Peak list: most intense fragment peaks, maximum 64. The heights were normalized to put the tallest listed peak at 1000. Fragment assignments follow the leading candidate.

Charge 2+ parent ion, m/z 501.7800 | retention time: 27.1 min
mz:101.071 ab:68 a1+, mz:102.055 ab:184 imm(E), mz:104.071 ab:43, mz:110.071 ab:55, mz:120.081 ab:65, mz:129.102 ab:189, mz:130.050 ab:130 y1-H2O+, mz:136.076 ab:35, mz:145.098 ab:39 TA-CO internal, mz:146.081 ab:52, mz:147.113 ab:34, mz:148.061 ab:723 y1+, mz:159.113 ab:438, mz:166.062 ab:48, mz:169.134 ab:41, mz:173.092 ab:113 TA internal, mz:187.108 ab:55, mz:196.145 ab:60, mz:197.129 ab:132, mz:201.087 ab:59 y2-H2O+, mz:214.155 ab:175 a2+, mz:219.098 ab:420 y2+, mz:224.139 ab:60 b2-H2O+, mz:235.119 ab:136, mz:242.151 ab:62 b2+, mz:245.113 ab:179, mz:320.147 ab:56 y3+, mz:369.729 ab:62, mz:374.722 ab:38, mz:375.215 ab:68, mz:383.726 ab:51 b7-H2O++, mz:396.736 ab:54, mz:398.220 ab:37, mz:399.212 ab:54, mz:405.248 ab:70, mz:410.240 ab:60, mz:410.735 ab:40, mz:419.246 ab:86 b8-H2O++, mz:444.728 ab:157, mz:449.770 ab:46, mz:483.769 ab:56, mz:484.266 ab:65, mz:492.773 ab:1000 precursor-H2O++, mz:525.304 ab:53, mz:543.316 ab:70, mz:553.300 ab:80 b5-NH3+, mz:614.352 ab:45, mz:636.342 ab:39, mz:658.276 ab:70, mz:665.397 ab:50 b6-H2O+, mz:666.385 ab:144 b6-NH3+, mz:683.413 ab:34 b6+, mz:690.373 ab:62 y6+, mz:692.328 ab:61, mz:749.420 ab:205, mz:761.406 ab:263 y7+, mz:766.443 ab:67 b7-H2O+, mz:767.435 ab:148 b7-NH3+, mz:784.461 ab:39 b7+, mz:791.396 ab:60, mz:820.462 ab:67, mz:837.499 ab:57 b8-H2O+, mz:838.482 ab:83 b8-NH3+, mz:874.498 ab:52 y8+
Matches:
  QLAKELTAE, 99%
Elemental formula: C43H75N11O16; Share of listed intensity explained: 59%; Bond coverage: 6 of 8; Neutral mass: 1001.545 Da; Order not shown by the fragments: K4-L6

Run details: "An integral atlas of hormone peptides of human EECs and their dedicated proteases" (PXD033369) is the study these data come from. Sample organism: Homo sapiens. Sample details: genotype: wild type. Enzyme field: none; sample not digested. Instrument | Orbitrap Exploris 480.